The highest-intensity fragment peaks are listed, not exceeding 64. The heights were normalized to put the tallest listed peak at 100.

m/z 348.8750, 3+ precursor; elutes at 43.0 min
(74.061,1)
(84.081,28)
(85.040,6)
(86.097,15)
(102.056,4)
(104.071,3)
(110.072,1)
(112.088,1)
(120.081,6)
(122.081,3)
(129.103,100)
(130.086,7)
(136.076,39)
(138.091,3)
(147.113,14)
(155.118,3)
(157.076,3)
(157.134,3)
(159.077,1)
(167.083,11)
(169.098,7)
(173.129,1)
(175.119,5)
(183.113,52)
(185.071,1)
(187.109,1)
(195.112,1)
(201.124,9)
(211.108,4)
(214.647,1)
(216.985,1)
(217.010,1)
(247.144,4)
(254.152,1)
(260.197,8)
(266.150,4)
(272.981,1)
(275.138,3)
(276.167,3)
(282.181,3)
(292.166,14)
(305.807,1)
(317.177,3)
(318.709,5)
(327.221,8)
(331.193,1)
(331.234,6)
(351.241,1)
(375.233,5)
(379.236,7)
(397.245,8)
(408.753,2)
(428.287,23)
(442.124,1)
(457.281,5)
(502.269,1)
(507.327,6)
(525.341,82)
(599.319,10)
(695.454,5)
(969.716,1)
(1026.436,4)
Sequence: KLM(ox)IDPALK (highly likely, 95%)
Chemical formula: C47H85N11O13S
Precursor mass error: -1.7 ppm
Share of listed intensity explained: 38%
Cleavages seen: 5 of 8
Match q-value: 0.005
Protein match: Histone-lysine N-methyltransferase SETD1B (SETD1B, Q9UPS6)
Residues: 33-41
Observed mass: 1043.603 Da
Order not fixed by the main ion series: K1-M3, I4-D5
Peak annotations: y1 = 147.11 | y1^2 = 74.06 | y2 = 260.20 | y3 = 331.23 | y4 = 428.29 | y4^2 = 214.65 | b3^2 = 195.11 | y1-H2O = 129.10 | y1-NH3 = 130.09 | b5-H2O = 599.32 | Imm-K-NH3 = 84.08 | Imm-L/I = 86.10

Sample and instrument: The sample analysed here came from Homo sapiens. Experimental condition: extract: MHC class I immunoprecipitated peptides. The spectra come from peptides that were not subjected to protease digestion. The instrument in this experiment was orbitrap.